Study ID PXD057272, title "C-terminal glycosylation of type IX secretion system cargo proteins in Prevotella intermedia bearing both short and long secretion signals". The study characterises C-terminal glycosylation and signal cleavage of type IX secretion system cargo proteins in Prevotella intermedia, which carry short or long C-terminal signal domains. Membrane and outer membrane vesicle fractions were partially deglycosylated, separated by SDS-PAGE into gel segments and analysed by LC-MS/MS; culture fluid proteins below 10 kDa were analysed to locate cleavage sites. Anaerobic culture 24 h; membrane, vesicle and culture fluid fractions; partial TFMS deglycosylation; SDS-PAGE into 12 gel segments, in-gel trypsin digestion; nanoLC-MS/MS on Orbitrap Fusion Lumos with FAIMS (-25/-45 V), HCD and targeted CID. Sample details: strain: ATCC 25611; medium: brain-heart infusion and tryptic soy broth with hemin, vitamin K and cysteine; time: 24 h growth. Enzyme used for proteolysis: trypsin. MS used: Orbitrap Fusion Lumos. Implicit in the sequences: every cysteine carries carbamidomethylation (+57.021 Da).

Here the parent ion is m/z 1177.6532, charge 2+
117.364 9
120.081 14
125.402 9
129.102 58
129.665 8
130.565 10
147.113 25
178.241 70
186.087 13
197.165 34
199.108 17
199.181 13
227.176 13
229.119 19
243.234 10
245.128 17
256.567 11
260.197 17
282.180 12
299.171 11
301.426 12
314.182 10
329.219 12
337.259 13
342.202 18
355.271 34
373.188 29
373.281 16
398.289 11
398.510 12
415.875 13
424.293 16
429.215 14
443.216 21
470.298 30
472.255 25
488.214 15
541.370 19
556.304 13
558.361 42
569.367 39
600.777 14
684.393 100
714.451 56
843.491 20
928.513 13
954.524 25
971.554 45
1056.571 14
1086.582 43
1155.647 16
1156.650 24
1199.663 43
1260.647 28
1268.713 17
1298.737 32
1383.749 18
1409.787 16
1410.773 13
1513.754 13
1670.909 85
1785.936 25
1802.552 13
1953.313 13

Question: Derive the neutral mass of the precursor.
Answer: Neutral mass = 2 × (m/z − 1.00728) = 2353.292 Da.

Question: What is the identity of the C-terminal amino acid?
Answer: That is lysine (K).

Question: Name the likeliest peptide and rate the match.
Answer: KILDVDPFQVLDQEGVGQLIK
Confidence: very strong, 99%

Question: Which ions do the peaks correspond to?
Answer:
imm. F: 120.081
y1-18: 129.102
y1: 147.113
GQ internal: 186.087
IL-28 internal: 199.181
IL internal: 227.176
LD internal: 229.119
PF internal: 245.128
y2: 260.197
GQL internal: 299.171
b3-18: 337.259
ILD internal: 342.202
b3: 355.271
PFQ internal: 373.188
y3: 373.281
LDVD internal: 443.216
b4: 470.298
PFQV internal: 472.255
DPFQ internal: 488.214
a5: 541.370
y5: 558.361
b5: 569.367
b6: 684.393
y7: 714.451
y8: 843.491
b8: 928.513
y9-17: 954.524
y9: 971.554
b9: 1056.571
y10: 1086.582
b10: 1155.647
y11: 1199.663
b11: 1268.713
y12: 1298.737
b12: 1383.749
y15: 1670.909
y16: 1785.936

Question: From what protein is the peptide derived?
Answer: Pyruvate, phosphate dikinase (CLI71_02495, A0A2A6EHQ0), residues 826 to 846 (not unique: other genes encoding it, 11).

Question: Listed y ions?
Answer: y1, y2, y3, y5, y7, y8, y9, y10, y11, y12, y15 and y16.